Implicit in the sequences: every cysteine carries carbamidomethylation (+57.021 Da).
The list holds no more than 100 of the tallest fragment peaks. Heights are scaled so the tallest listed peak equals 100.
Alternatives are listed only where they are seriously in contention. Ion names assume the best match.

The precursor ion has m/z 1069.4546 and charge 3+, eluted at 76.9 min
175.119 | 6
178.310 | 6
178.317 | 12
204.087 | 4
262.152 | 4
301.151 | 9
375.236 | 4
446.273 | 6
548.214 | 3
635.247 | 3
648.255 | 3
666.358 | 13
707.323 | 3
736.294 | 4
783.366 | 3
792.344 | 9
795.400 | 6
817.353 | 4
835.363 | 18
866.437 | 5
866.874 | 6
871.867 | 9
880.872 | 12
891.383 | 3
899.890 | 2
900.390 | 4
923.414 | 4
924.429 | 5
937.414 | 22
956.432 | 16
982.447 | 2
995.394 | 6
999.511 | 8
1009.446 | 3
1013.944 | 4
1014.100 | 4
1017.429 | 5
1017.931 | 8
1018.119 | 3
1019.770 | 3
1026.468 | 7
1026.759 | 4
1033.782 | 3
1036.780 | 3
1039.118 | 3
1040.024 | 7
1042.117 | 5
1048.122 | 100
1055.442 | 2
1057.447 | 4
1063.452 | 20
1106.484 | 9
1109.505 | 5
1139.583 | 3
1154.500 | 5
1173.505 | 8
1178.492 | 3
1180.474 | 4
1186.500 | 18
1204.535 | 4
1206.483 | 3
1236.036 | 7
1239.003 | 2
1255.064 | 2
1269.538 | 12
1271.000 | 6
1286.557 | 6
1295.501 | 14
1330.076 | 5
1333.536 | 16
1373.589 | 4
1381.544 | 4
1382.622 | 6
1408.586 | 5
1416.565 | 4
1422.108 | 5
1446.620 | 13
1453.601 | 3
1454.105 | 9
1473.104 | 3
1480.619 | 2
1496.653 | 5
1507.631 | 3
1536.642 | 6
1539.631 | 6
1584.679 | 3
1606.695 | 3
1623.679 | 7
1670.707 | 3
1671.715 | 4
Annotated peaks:
175.12,y1 +R
262.15,y2 +S
375.24,y3 +L
446.27,y4 +A
666.36,y6 +GY
795.40,y7 +E
866.44,y8 +A
1026.47,y9 +C
1173.51,y10 +M(ox)
1333.54,y11 +C
1446.62,y12 +L
792.34,y13++ +H
1670.71,y14 +S
899.89,y15++ +Q
956.43,y16++ +L
1013.94,y17++ +D
1106.48,y19++ +GQ
1186.50,y20++ +C
1236.04,y21++ +V
1286.56,y22++ +T
1330.08,y23++ +S
1373.59,y24++ +S
1453.60,y25++ +C
1539.63,y27++ +GN(deam)
1026.76,y27+++
301.15,b3 +KGN(deam)
548.21,b5 +CS
635.25,b6 +S
736.29,b7 +T
835.36,b8 +V
995.39,b9 +C
1180.47,b11 +GQ
1295.50,b12 +D
648.26,b12++
1408.59,b13 +L
1536.64,b14 +Q
1623.68,b15 +S
880.87,b16++ +H
937.41,b17++ +L
1017.43,b18++ +C
1206.48,b21++ +M(ox)CA
1271.00,b22++ +E
1416.57,b25++ +GYA
1473.10,b26++ +L
1009.45,y9-NH3
1109.51,y10-CH4SO
1269.54,y11-CH4SO
1382.62,y12-CH4SO
891.38,y15-NH3++
924.43,y16-CH4SO++
1154.50,y20-CH4SO++
1507.63,y27-CH4SO++
817.35,b8-H2O
871.87,b16-H2O++
1048.12,precursor-CH4SO+++
1063.45,precursor-H2O+++
900.39,y15++ 13C
1017.93,b18++ 13C
1454.11,y25++ 13C
1671.72,y14 13C
Best candidate: KGN(deam)CSSTVCGQDLQSHLCM(ox)CAEGYALSR
Probability correct: 98%
Molecular formula: C126H204N40O48S5
Theoretical neutral mass: 3205.3355 Da
Cleavages seen: 24 of 27
Species: Homo sapiens
Measured neutral mass: 3205.342 Da

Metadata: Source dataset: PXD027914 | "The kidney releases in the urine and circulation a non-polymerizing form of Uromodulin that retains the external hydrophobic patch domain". The sample was sourced from Homo sapiens. Experimental condition: method: Orbitrap Fusion Lumos, trypsin digest, EThcD. The enzyme used for digestion was trypsin. Fragmentation used: HCD.